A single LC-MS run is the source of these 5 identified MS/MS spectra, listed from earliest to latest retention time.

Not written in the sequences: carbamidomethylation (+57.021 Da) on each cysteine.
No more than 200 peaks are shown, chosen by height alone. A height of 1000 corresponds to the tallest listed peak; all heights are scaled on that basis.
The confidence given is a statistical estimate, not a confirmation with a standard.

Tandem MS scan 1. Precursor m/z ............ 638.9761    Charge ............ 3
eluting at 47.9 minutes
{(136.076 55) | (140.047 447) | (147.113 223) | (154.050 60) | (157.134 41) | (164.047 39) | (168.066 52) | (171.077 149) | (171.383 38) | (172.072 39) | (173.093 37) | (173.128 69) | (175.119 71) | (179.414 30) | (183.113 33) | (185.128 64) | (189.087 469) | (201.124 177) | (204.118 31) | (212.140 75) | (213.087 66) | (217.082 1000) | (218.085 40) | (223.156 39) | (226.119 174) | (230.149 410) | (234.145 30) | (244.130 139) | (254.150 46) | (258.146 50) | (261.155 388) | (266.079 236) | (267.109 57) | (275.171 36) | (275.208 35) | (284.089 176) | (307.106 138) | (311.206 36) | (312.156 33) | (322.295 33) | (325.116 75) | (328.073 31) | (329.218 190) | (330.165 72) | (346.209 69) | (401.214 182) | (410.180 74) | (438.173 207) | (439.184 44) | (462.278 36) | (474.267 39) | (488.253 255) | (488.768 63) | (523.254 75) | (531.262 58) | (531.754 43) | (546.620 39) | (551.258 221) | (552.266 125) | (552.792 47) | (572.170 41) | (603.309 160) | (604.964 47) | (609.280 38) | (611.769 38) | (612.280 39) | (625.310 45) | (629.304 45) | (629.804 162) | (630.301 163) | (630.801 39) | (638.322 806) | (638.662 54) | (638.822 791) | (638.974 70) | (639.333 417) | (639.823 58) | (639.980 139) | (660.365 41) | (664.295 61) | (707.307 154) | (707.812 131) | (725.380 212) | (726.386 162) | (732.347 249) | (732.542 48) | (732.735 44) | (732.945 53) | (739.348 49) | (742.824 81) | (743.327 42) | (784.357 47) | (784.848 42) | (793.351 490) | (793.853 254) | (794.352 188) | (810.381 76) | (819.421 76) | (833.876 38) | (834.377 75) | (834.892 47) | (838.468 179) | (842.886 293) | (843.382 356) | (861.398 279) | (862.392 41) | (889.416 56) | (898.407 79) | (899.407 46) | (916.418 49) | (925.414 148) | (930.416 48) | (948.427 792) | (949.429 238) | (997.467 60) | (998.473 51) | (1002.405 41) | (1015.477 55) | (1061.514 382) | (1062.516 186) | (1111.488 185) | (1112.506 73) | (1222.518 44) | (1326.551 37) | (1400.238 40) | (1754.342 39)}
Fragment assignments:
* 175.12 = y1 +R
* 401.21 = y3 +PE
* 625.31 = y5 +HS
* 739.35 = y6 +N
* 810.38 = y7 +A
* 925.41 = y8 +D
* 1111.49 = y9 +W
* 707.31 = y12 2+ +SSQ
* 742.82 = y13 2+ +A
* 793.35 = y14 2+ +T
* 842.89 = y15 2+ +V
* 230.15 = b2 +TK
* 329.22 = b3 +V
* 1222.52 = y10-NH3
* 611.77 = y10-NH3 2+
* 784.36 = y14-H2O 2+
* 784.85 = y14-NH3 2+
* 833.88 = y15-H2O 2+
* 834.38 = y15-NH3 2+
* 212.14 = b2-H2O
* 311.21 = b3-H2O
* 861.40 = b16-H2O 2+
* 410.18 = internal ANHS
* 438.17 = internal DANH
* 707.81 = y12 2+ 13C
* 743.33 = y13 2+ 13C
* 793.85 = y14 2+ 13C
* 794.35 = y14 2+ 13C2
* 843.38 = y15 2+ 13C
Peptide: TKVTASSQWDANHSPER at M+1, 99%
Calculated monoisotopic mass: 1912.9028 Da
Bonds covered: 11 of 16
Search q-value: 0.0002
Order not shown by the fragments: T1-K2, S6-Q8, H13-S14, P15-E16

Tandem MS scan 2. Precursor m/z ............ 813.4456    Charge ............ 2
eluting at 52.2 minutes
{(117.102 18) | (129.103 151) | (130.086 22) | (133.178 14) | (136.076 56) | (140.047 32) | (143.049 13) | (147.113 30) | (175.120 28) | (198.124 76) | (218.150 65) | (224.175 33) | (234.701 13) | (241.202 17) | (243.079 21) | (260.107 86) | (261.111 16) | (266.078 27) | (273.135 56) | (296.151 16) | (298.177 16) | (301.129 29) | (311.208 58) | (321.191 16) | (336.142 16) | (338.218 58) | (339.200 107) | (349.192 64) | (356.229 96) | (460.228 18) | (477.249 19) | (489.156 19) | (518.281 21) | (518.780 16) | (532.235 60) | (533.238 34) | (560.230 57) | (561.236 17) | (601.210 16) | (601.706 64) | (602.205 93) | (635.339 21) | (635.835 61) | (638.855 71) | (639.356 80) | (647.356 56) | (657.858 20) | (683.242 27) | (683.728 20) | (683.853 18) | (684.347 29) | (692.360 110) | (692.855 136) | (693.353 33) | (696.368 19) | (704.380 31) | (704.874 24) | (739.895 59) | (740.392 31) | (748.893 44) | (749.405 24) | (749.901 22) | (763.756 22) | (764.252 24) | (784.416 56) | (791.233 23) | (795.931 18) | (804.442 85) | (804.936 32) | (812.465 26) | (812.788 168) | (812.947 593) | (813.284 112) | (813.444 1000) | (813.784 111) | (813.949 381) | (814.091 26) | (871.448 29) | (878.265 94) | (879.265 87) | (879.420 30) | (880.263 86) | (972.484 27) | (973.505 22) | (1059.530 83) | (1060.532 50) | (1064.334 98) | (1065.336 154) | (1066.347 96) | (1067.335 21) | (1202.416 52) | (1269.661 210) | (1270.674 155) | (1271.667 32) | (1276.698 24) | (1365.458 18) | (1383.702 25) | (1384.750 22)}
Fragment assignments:
* 147.11 = y1 +K
* 218.15 = y2 +A
* 349.19 = y3 +M
* 477.25 = y4 +Q
* 647.36 = y6 +GL
* 784.42 = y7 +H
* 871.45 = y8 +S
* 972.48 = y9 +T
* 1059.53 = y10 +S
* 1269.66 = y12 +PL
* 635.34 = y12 2+
* 1383.70 = y13 +N
* 692.36 = y13 2+
* 748.89 = y14 2+ +L
* 356.23 = b3 +KLN
* 518.28 = b10 2+
* 1276.70 = b12 +LQ
* 638.86 = b12 2+
* 704.38 = b13 2+ +M
* 739.90 = b14 2+ +A
* 129.10 = y1-H2O
* 130.09 = y1-NH3
* 460.23 = y4-NH3
* 683.85 = y13-NH3 2+
* 224.18 = b2-H2O
* 338.22 = b3-H2O
* 339.20 = b3-NH3
* 804.44 = parent-NH3 2+
* 812.95 = parent 2+
* 260.11 = internal QM
* 298.18 = internal PLS
* 261.11 = internal QM 13C
* 518.78 = b10 2+ 13C
* 635.84 = y12 2+ 13C
* 639.36 = b12 2+ 13C
* 692.86 = y13 2+ 13C
* 693.35 = y13 2+ 13C2
* 740.39 = b14 2+ 13C
* 804.94 = parent-NH3 2+ 13C
* 813.44 = parent 2+ 13C
* 813.95 = parent 2+ 13C2
* 1060.53 = y10 13C
* 1270.67 = y12 13C
* 1271.67 = y12 13C2
Peptide: KLNPLSTSHGLQMAK at M+1, 99%
Calculated monoisotopic mass: 1623.8767 Da
Bonds covered: 13 of 14
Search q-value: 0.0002
Protein match: Ras-related C3 botulinum toxin substrate 1 (NEMVEDRAFT_v1g172175, A7SMN7)
Order not shown by the fragments: P4-L5

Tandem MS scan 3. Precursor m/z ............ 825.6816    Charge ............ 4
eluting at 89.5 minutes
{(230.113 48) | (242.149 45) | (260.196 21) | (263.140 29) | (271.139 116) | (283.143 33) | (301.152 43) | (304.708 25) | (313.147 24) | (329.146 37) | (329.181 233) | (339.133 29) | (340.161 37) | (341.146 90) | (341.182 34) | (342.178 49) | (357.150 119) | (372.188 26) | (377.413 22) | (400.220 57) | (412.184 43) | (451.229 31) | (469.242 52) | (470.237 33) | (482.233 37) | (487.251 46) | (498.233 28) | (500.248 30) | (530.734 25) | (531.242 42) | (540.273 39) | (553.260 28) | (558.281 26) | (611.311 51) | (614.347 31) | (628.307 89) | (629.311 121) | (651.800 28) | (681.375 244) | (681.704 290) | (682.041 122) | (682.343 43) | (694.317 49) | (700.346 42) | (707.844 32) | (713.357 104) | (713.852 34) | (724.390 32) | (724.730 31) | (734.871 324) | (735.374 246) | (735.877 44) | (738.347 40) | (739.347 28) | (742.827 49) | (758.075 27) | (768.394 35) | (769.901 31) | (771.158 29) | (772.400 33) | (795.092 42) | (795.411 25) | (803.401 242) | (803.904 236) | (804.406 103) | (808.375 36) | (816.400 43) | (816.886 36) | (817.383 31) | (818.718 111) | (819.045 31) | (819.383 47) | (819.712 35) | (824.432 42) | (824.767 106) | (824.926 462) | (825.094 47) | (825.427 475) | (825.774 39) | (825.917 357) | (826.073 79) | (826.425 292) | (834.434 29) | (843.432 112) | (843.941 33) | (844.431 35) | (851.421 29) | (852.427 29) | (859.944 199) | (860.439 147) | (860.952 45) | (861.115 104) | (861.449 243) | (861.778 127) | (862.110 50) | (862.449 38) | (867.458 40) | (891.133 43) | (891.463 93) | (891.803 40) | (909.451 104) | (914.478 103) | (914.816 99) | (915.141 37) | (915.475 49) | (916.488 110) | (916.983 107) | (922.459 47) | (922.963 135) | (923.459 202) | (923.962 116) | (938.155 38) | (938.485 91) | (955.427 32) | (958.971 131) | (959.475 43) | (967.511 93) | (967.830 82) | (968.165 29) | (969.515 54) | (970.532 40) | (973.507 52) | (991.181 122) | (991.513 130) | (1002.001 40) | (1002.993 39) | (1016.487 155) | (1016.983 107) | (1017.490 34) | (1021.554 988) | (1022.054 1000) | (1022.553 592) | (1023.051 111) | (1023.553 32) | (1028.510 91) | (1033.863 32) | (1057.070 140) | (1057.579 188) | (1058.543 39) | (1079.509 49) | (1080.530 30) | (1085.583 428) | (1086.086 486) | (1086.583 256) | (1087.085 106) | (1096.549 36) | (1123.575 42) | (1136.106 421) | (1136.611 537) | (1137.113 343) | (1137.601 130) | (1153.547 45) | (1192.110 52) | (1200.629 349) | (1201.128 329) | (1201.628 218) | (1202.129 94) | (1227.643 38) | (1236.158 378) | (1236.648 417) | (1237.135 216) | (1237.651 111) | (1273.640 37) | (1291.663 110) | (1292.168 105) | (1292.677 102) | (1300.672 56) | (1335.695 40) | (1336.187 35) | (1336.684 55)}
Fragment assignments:
* 734.87 = y13 2+
* 803.40 = y14 2+ +H
* 859.94 = y15 2+ +I
* 916.49 = y16 2+ +I
* 1021.55 = y18 2+ +PL
* 681.38 = y18 3+
* 1057.07 = y19 2+ +A
* 1085.58 = y20 2+ +G
* 1136.11 = y21 2+ +T
* 1200.63 = y22 2+ +E
* 1236.16 = y23 2+ +A
* 1335.70 = y25 2+ +AQ
* 938.16 = y27 3+ +AA
* 329.18 = b3 +SLQ
* 400.22 = b4 +A
* 487.25 = b5 +S
* 1028.51 = b11
* 1192.11 = y22-NH3 2+
* 1291.66 = y24-NH3 2+
* 469.24 = b5-H2O
* 540.27 = b6-H2O
* 611.31 = b7-H2O
* 825.43 = parent 4+
* 230.11 = internal ASA
* 242.15 = internal LQ
* 271.14 = internal AAQ
* 301.15 = internal ASAA
* 329.15 = internal QAE
* 342.18 = internal AAAQ
* 681.70 = y18 3+ 13C
* 682.04 = y18 3+ 13C2
* 735.37 = y13 2+ 13C
* 735.88 = y13 2+ 13C2
* 803.90 = y14 2+ 13C
* 804.41 = y14 2+ 13C2
* 860.44 = y15 2+ 13C
* 916.98 = y16 2+ 13C
* 938.49 = y27 3+ 13C
* 1022.05 = y18 2+ 13C
* 1022.55 = y18 2+ 13C2
* 1023.05 = y18 2+ 13C3
* 1057.58 = y19 2+ 13C
* 1086.09 = y20 2+ 13C
* 1086.58 = y20 2+ 13C2
* 1087.09 = y20 2+ 13C3
* 1136.61 = y21 2+ 13C
* 1137.11 = y21 2+ 13C2
* 1201.13 = y22 2+ 13C
* 1201.63 = y22 2+ 13C2
* 1202.13 = y22 2+ 13C3
* 1292.17 = y24-NH3 2+ 13C
* 1292.68 = y24-NH3 2+ 13C2
* 1336.19 = y25 2+ 13C
* 1336.68 = y25 2+ 13C2
Peptide: SLQASAAAQAETGAPLIIHPGRDESAPEEIIR at M+1, 90%
Calculated monoisotopic mass: 3297.6953 Da
Bonds covered: 14 of 31
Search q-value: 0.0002
Protein match: Phosphotriesterase-related protein (v1g177083, A7RFA1)
Order not shown by the fragments: S1-Q3, A8-Q9, P15-L16, P20-R32

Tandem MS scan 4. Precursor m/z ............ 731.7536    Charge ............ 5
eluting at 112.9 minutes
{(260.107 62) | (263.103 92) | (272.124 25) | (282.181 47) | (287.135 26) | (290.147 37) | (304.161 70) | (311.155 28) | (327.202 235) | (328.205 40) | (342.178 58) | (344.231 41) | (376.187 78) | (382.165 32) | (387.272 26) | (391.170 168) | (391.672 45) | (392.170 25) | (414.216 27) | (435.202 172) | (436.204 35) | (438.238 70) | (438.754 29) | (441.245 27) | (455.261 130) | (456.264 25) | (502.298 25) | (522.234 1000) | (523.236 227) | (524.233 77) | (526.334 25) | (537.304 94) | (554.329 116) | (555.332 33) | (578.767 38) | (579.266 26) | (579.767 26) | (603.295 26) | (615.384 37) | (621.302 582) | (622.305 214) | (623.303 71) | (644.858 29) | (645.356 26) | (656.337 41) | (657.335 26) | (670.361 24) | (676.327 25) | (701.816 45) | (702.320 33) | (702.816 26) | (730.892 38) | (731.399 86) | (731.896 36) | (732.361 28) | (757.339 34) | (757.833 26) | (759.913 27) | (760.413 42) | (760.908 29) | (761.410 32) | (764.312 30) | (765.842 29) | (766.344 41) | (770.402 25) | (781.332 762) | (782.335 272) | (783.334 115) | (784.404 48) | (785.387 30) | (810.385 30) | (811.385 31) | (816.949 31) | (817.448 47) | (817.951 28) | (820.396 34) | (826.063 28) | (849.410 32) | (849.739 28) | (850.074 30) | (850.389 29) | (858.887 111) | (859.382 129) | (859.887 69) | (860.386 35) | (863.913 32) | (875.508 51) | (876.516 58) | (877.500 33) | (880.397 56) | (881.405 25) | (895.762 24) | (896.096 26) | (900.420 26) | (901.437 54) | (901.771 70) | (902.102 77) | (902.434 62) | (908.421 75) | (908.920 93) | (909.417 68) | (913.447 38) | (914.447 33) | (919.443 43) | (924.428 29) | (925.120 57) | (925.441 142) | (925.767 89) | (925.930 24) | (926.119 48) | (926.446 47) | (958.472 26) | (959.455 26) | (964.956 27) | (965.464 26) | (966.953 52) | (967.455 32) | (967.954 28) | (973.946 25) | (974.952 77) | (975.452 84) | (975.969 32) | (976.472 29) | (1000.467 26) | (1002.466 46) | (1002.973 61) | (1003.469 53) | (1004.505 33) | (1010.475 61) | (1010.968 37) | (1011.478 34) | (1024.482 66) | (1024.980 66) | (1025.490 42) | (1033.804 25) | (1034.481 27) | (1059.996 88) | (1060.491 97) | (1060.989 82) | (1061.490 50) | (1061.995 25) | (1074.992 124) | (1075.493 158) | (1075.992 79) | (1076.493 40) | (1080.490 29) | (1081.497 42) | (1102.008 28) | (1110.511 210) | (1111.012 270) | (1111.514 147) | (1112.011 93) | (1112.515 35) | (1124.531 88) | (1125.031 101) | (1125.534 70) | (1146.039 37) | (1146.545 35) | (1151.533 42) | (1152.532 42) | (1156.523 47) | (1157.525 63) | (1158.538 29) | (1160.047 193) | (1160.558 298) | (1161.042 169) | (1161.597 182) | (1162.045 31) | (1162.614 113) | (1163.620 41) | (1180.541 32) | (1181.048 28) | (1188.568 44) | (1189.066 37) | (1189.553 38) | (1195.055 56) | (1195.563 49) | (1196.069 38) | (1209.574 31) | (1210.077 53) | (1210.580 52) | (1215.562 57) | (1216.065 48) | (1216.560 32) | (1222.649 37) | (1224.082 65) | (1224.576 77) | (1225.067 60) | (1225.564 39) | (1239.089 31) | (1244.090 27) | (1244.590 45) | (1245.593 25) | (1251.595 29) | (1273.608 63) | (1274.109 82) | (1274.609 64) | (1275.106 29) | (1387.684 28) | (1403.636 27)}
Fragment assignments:
* 304.16 = y2 +ER
* 435.20 = y3 +M
* 522.23 = y4 +S
* 621.30 = y5 +V
* 311.16 = y5 2+
* 781.33 = y6 +C
* 391.17 = y6 2+
* 880.40 = y7 +V
* 1080.49 = y9 +EA
* 1033.80 = y28 3+
* 327.20 = b3 +LNV
* 455.26 = b4 +Q
* 554.33 = b5 +V
* 770.40 = b7 +TD
* 901.44 = b25 3+
* 925.12 = b26 3+ +A
* 287.14 = y2-NH3
* 603.30 = y5-H2O
* 764.31 = y6-NH3
* 382.17 = y6-H2O 2+
* 438.24 = b4-NH3
* 537.30 = b5-NH3
* 526.33 = a5
* 260.11 = internal QM
* 272.12 = internal AEA
* 342.18 = internal NVQ
* 441.25 = internal NVQV
* 328.21 = b3 13C
* 391.67 = y6 2+ 13C
* 436.20 = y3 13C
* 456.26 = b4 13C
* 523.24 = y4 13C
* 555.33 = b5 13C
* 622.31 = y5 13C
* 623.30 = y5 13C2
* 782.34 = y6 13C
* 783.33 = y6 13C2
* 881.41 = y7 13C
* 901.77 = b25 3+ 13C
* 902.10 = b25 3+ 13C2
* 902.43 = b25 3+ 13C3
* 1081.50 = y9 13C
Peptide: LNVQVTDGGYSQMVDHLSHAHLVAEAVCVSMER at M+2, 90%
Calculated monoisotopic mass: 3651.7232 Da
Bonds covered: 12 of 32
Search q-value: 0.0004
Protein match: Lipoxygenase domain-containing protein (NEMVEDRAFT_v1g19046, A7T2W7)
Order not shown by the fragments: L1-V3, T6-D7, G8-A24, E32-R33

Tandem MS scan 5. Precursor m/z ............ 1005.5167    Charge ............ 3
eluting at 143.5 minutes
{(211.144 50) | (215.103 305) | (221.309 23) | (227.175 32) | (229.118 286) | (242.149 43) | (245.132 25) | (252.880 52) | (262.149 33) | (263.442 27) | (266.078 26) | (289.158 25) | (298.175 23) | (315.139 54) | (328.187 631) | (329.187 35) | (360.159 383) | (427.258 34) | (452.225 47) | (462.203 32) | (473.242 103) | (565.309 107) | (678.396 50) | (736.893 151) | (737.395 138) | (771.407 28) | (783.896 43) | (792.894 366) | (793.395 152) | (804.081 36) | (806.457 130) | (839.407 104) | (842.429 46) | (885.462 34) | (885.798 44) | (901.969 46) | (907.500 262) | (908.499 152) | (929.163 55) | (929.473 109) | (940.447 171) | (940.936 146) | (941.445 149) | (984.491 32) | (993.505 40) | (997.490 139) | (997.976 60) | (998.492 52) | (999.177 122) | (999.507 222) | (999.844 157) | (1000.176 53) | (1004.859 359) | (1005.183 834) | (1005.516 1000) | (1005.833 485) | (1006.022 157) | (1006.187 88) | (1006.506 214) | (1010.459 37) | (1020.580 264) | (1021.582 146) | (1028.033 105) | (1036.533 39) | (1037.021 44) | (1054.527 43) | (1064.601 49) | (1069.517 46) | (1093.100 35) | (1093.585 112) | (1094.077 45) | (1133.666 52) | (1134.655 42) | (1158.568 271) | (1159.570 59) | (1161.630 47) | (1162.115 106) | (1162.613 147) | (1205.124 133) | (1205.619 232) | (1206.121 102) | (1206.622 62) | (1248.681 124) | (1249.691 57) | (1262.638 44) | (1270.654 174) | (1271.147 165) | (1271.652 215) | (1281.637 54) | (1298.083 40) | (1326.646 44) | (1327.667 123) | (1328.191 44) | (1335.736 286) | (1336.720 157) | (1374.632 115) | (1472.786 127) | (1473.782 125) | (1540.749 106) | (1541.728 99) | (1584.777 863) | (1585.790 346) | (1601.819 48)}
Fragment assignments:
* 289.16 = y2 +NR
* 452.23 = y3 +Y
* 565.31 = y4 +L
* 678.40 = y5 +I
* 806.46 = y6 +Q
* 907.50 = y7 +T
* 1020.58 = y8 +L
* 1133.67 = y9 +I
* 1248.68 = y10 +D
* 1335.74 = y11 +S
* 1472.79 = y12 +H
* 736.89 = y12 2+
* 1036.53 = y17 2+
* 1093.10 = y18 2+ +L
* 1161.63 = y19 2+ +H
* 1205.12 = y20 2+ +S
* 1270.65 = y21 2+ +M
* 229.12 = b2 +DL
* 360.16 = b3 +M
* 473.24 = b4 +L
* 1069.52 = b9
* 1540.75 = b13
* 839.41 = b14 2+ +H
* 940.45 = b16 2+ +SD
* 1028.03 = y17-NH3 2+
* 999.18 = parent-NH3 3+
* 227.18 = internal IL
* 242.15 = internal LQ
* 245.13 = internal LM
* 737.40 = y12 2+ 13C
* 908.50 = y7 13C
* 999.51 = parent-NH3 3+ 13C
* 999.84 = parent-NH3 3+ 13C2
* 1000.18 = parent-NH3 3+ 13C3
* 1021.58 = y8 13C
* 1205.62 = y20 2+ 13C
* 1206.12 = y20 2+ 13C2
* 1206.62 = y20 2+ 13C3
* 1249.69 = y10 13C
* 1271.15 = y21 2+ 13C
* 1271.65 = y21 2+ 13C2
* 1473.78 = y12 13C
Peptide: DLMLMSHLQETIQHSDILTQILYNR at M+2, 99%
Calculated monoisotopic mass: 3011.5209 Da
Bonds covered: 19 of 24
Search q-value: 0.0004
Protein match: PCI domain-containing protein (NEMVEDRAFT_v1g20376, A7S347)
Order not shown by the fragments: D1-L2, E10-Q13, N24-R25

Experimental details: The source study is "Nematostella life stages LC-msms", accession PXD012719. This sample is of Nematostella vectensis origin. Peptides were generated by digestion with trypsin. Acquired on Q Exactive with HCD.